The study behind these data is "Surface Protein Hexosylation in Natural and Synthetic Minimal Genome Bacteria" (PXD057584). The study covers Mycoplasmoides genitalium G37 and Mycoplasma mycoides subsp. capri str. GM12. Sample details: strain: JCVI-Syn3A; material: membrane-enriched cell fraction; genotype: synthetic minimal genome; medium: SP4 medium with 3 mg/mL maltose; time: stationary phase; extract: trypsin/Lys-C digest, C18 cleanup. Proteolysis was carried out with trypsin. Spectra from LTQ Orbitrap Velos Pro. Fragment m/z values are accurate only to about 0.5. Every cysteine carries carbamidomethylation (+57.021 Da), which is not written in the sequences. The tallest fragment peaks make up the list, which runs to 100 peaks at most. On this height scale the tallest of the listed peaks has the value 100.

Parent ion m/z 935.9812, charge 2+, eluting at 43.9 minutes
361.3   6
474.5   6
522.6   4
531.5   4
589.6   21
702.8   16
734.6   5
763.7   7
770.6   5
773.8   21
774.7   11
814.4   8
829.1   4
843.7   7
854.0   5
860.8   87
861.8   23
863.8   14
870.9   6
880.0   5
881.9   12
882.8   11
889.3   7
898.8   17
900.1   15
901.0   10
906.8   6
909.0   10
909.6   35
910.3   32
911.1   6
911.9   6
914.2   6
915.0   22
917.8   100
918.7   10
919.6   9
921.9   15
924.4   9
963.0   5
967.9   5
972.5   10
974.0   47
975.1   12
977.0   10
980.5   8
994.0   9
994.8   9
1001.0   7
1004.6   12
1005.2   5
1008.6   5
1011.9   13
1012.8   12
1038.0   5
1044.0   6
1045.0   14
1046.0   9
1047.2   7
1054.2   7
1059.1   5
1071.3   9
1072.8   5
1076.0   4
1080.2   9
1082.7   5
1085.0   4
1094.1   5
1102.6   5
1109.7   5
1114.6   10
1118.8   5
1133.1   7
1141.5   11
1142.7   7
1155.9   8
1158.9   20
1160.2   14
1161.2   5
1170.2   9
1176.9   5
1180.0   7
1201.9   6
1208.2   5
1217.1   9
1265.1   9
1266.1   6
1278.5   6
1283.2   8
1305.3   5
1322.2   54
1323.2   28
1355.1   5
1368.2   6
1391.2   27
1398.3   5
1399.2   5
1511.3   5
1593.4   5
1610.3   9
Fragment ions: y4 at 474.5, y5 at 589.6, y6 at 702.8, y7 at 773.8, y8 at 860.8, y9 at 974.0, y10 at 1045.0, y11 at 1158.9, y12 at 1322.2, b8 at 898.8, b9 at 1011.9, b15 at 1610.3, y8-NH3 at 843.7, b9-NH3 at 994.8, a5 at 522.6, y7 iso1 at 774.7, y8 iso1 at 861.8, y9 iso1 at 975.1, y10 iso1 at 1046.0, y12 iso1 at 1323.2
Rank 1: FSDSIYNAISALDIVSR
Chance of being right: 99%
Precursor error: +0.3 ppm | Cleavages seen: 10 of 16 | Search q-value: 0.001 | Source protein: Ribonucleoside-diphosphate reductase (TS59_0936, A0AAE2EI24) | Observed mass: 1869.948 Da | Peptide ends: one end was not made by the enzyme